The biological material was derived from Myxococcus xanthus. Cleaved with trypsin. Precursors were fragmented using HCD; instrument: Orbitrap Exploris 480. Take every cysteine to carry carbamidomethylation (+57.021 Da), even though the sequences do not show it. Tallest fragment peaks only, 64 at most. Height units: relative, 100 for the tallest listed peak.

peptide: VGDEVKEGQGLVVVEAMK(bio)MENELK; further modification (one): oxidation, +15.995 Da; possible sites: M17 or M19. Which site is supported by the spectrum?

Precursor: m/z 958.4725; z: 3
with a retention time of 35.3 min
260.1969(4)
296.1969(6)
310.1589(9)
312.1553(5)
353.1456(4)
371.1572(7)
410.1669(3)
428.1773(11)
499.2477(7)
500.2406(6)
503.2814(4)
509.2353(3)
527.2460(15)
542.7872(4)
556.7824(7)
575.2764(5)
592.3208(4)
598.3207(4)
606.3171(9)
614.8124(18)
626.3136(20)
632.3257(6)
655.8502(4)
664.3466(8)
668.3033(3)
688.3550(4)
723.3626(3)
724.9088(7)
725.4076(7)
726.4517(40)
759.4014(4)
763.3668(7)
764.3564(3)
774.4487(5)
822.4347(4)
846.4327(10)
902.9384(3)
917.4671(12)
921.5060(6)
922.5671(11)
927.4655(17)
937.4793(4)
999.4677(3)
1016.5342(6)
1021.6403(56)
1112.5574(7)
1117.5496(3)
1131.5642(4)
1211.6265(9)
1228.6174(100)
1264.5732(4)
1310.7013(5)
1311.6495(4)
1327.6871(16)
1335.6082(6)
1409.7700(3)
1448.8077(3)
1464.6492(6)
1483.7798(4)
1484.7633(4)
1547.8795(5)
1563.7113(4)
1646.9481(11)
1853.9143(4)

It is on M17, making the peptide VGDEVKEGQGLVVVEAM(ox)K(bio)MENELK. It is M17, and not M19, that fits y6 at 763.3668 and y7 at 1117.5496.

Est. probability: 90%
Ion assignments:
y2 260.1969
y4 503.2814
y5 632.3257
y6 763.3668
y7 1117.5496
y8 1264.5732
y9 1335.6082
y9^2 668.3033
y10 1464.6492
y11 1563.7113
b5 500.2406
b10 999.4677
b11 1112.5574
b11^2 556.7824
b12 1211.6265
b12^2 606.3171
b13 1310.7013
b13^2 655.8502
b14 1409.7700
y20-17^2 1228.6174